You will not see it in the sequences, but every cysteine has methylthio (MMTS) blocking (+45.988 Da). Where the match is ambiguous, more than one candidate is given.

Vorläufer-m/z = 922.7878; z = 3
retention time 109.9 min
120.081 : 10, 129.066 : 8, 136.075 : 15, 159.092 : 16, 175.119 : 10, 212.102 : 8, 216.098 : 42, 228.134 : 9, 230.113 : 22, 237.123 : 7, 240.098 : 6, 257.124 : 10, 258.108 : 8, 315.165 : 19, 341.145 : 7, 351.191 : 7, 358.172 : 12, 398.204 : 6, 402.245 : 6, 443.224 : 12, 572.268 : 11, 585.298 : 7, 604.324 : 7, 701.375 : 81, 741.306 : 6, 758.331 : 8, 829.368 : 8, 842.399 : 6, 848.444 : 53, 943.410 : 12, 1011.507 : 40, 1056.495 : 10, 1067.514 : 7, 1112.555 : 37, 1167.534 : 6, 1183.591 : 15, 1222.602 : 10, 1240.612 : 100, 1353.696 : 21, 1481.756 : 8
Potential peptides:
1. TNVQEGEAGGITQQIGATYFPMANIR: 99%
Mods: none
Chemical formula: C119H188N34O40S
Monoisotopic mass: 2765.3443 Da
Cleavages seen: 19 of 25
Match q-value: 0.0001
Ions assigned: 175.119 y(1) +R, 402.245 y(3) +NI, 604.324 y(5) +MA, 701.375 y(6) +P, 351.191 y(6) 2+, 848.444 y(7) +F, 1011.507 y(8) +Y, 1112.555 y(9) +T, 1183.591 y(10) +A, 1240.612 y(11) +G, 1353.696 y(12) +I, 1481.756 y(13) +Q, 216.098 b(2) +TN, 315.165 b(3) +V, 443.224 b(4) +Q, 572.268 b(5) +E, 758.331 b(7) +GE, 829.368 b(8) +A, 943.410 b(10) +GG, 1056.495 b(11) +I, 1222.602 y(11)-H2O, 741.306 b(7)-NH3, 129.066 internal AG, 212.102 internal TQ-H2O, 228.134 internal VQ, 230.113 internal TQ, 240.098 internal QE-H2O, 257.124 internal QQ, 258.108 internal QE, 358.172 internal TQQ, 120.081 immonium F, 136.075 immonium Y

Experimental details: This sample is of Marchantia polymorpha origin. The proteins underwent trypsin digestion. MS/MS on Orbitrap Exploris 480, fragmentation by HCD.